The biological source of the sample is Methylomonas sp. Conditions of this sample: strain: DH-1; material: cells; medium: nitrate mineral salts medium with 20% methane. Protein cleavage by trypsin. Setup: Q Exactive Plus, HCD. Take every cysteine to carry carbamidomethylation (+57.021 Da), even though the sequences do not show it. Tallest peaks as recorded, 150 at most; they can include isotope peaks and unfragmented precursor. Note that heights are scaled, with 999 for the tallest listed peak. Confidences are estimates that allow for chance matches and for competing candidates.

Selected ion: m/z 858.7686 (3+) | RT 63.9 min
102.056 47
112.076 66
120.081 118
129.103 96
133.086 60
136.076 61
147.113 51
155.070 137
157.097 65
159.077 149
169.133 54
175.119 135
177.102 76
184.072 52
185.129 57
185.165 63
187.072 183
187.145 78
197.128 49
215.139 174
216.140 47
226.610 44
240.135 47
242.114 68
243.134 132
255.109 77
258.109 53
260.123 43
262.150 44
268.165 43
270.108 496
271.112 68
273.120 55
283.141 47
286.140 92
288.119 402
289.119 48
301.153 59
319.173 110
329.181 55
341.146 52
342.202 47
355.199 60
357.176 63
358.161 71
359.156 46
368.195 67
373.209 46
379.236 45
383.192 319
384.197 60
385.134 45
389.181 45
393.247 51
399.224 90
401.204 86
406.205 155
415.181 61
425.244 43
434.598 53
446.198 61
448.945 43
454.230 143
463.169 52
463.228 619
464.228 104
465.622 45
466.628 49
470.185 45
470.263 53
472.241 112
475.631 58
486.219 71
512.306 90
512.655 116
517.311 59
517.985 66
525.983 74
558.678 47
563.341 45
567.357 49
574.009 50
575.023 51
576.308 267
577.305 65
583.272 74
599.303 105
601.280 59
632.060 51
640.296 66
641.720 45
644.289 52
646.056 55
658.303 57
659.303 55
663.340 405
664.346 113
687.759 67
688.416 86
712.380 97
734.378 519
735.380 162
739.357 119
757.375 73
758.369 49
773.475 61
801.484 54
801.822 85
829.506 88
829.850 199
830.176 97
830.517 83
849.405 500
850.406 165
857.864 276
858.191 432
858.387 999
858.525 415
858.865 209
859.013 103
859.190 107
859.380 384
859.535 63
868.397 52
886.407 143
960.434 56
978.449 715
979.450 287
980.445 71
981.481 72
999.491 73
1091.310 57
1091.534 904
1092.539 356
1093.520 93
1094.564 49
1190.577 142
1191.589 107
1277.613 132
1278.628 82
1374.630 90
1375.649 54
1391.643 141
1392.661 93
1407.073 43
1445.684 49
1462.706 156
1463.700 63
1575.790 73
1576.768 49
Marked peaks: y1 at 175.119, y2 at 262.150, y3 at 319.173, y4 at 406.205, y5 at 463.228, y6 at 576.308, y7 at 663.340, y8 at 734.378, y9 at 849.405, y10 at 978.449, y11 at 1091.534, y13 at 1277.613, y15 at 1462.706, y16 at 1575.790, b2 at 187.072, b3 at 288.119, b4 at 401.204, b5 at 472.241, b6 at 601.280, b7 at 658.303, b8 at 757.375, b9 at 886.407, b10 at 999.491, y4-17 at 389.181, y5-17 at 446.198, y10-18 at 960.434, y14-17 at 1374.630, y15-17 at 1445.684, b3-18 at 270.108, b4-18 at 383.192, b5-18 at 454.230, b6-18 at 583.272, b7-18 at 640.296, b8-18 at 739.357, b9-18 at 868.397, b10-18 at 981.481, b11-18 at 1094.564, a2 at 159.077, a3 at 260.123, a4 at 373.209, GV-28 internal at 129.103, GV internal at 157.097, IA internal at 185.129, TI-28 internal at 187.145, TI-18 internal at 197.128, TI internal at 215.139, EI internal at 243.134, ANS-18 internal at 255.109, AEG internal at 258.109, ANS internal at 273.120, EGV internal at 286.140, ASIG internal at 329.181, VEI internal at 342.202, AEGV internal at 357.176, IED internal at 358.161, GVEI internal at 399.224, EGVE internal at 415.181, imm. E at 102.056, TI internal+i at 216.140, b3-18+i at 271.112, b4-18+i at 384.197, y5+i at 464.228, y7+i at 664.346, y8+i at 735.380, y9+i at 850.406, y10+i at 979.450, y10+2i at 980.445, y11+i at 1092.539, y15+i at 1463.700
Best match: DATIAEGVEILANSVIEDASIGSGSR
Reliability: 99%
Modifications: none; Formula: C107H180N30O43; Monoisotopic mass: 2573.2821 Da; Precursor mass error: +0.7 ppm; Backbone bonds with an ion: 22 of 25; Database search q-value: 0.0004; Stretches of unproven order: D1-A2, A12-N13, S14-V15